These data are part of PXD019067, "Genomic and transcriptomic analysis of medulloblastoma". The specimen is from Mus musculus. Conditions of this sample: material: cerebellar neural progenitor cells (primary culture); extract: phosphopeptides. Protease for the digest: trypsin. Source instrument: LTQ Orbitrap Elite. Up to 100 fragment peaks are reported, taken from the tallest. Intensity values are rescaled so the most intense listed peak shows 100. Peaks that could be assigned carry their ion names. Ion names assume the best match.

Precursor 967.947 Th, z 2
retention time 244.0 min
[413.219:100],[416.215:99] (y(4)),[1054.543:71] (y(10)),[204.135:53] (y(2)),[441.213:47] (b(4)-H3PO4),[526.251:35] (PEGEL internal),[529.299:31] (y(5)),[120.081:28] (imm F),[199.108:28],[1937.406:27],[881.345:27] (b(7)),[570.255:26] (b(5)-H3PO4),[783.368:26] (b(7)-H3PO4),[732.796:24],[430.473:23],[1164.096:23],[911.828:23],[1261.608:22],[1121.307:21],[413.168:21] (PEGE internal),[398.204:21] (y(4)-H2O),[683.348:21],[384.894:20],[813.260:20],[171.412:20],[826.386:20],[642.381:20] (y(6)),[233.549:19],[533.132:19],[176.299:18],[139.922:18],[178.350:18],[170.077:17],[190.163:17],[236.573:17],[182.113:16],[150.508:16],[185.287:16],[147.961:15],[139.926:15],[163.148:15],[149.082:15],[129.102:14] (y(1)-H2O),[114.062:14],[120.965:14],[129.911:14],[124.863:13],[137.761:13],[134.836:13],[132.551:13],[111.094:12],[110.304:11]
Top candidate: (pyro)-QFS(ph)LENVPEGELLPDGK
Probability correct: 90%
Modifications: cyclisation to pyroglutamate on the N-terminus and phosphorylation on S3; Elemental formula: C83H128N19O32P; Explained intensity: 41%; Bonds covered: 5 of 16; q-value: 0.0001; Measured neutral mass: 1933.879 Da; Order not fixed by the main ion series: Q1-V7, P8-E11, P14-D15, G16-K17